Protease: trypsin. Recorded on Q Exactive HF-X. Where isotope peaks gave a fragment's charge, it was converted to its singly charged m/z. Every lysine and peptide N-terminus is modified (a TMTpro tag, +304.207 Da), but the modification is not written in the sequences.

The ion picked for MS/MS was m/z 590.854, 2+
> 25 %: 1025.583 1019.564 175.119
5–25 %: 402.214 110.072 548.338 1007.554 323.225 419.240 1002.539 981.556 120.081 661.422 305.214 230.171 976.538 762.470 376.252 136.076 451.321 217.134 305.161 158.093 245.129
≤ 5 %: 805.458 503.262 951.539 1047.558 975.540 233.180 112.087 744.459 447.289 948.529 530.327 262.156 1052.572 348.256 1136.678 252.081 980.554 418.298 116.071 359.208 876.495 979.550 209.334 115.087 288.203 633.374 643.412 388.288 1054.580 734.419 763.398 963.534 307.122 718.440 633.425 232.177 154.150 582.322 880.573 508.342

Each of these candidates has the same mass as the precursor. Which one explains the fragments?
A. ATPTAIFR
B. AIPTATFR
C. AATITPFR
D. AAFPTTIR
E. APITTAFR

C, namely AATITPFR. Looking at matched b and y ions, we get 3 for A, 3 for B, 10 for C, 6 for D and 3 for E.

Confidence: 0.98
Assignments: 175.119: y1 +R; 419.240: y3 +PF; 633.374: y5 +IT; 734.419: y6 +T; 805.458: y7 +A; 376.252: b1 +A; 447.289: b2 +A; 548.338: b3 +T; 661.422: b4 +I; 762.470: b5 +T; 158.093: y1-NH3; 305.161: y2-NH3; 402.214: y3-NH3; 503.262: y4-NH3; 530.327: b3-H2O; 643.412: b4-H2O; 744.459: b5-H2O; 348.256: a1; 633.425: a4; 112.087: imm. R-NH3; 120.081: imm. F; 305.214: cleaved tag